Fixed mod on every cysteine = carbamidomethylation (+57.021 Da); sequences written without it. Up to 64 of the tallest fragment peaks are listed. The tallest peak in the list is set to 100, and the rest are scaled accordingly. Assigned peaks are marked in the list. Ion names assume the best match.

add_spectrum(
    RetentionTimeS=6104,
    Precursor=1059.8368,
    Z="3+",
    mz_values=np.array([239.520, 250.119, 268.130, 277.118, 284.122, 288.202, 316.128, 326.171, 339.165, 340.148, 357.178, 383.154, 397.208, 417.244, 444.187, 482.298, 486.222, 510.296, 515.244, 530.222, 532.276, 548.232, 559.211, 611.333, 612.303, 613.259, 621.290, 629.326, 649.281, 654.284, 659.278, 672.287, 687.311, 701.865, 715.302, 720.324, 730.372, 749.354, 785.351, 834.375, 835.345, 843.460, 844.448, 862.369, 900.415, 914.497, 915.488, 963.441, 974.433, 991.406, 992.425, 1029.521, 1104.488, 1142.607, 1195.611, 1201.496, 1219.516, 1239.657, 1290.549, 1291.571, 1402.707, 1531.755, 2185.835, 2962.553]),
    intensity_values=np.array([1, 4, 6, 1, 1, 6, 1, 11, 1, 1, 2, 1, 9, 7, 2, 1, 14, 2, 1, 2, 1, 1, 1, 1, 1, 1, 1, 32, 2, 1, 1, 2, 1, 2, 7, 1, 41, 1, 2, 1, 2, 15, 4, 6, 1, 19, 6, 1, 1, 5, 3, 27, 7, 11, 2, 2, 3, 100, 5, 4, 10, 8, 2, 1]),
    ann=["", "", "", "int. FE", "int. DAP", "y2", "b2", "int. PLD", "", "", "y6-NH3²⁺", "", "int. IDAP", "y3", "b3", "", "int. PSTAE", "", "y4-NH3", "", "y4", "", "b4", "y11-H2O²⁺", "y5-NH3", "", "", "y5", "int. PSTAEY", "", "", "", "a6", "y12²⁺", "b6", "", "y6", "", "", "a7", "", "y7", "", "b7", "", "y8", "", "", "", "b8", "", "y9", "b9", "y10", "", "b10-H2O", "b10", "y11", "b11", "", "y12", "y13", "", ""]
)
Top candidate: WEQDGVFEIDAPSTAEYPLDAITPDELR
Estimated probability: 99%
Other candidates: none
Theoretical neutral mass: 3176.4826 Da
Mass error: +1.9 ppm
Explained intensity: 86%
Protein's organism: Sordaria macrospora
Observed mass: 3176.489 Da

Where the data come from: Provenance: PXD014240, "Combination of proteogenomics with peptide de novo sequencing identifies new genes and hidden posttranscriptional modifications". The sample analysed here came from Sordaria macrospora. Conditions of this sample: strain: R19027 (wild type); genotype: wild type; genome: PRJNA391581; material: mycelium; time: 7 days; medium: BMM liquid medium; method: trypsin digestion, pH 8. Protease: trypsin.